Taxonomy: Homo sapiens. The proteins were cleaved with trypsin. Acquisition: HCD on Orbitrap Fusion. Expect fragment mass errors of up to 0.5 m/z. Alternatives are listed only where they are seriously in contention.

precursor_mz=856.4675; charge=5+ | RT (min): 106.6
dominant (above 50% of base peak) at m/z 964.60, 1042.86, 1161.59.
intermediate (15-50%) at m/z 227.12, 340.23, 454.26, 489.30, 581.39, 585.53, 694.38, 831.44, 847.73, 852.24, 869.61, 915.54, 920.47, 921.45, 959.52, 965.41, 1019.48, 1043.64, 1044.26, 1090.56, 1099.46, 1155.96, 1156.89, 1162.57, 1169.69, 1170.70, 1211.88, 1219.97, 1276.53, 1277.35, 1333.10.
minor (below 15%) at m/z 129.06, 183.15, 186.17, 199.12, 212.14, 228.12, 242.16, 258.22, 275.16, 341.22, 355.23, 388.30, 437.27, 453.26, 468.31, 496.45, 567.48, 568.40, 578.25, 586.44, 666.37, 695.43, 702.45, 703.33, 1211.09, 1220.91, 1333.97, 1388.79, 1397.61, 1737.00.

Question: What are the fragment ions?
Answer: b2 186.17; y2-17 258.22; y2 275.16; y3 388.30; y4 489.30; b11^2 581.39; y10^2 585.53; y6 702.45; y6 13C 703.33; y7 831.44; b8 920.47; b8 13C 921.45; y8 959.52; y25^3 964.60; b9 1019.48; y18^2 1042.86; b10 1090.56; y19^2 1099.46; y20^2 1155.96; b11 1161.59; b11 13C 1162.57; y10 1169.69; y10 13C 1170.70; y21^2 1219.97; y22^2 1276.53; y23^2 1333.10; b13 1388.79; y24^2 1397.61; y15 1737.00

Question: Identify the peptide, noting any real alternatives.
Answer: GKEIDFDDVAAINPELLQLLPLHPKDNLPLQENVTIQK
P(correct): 0.99

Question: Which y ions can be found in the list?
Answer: y2, y3, y4, y6, y7, y8, y10, y15, y18, y19, y20, y21, y22, y23, y24 and y25.

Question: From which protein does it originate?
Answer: Kinesin-like protein KIF2C (KIF2C, Q99661), residues 53 to 90.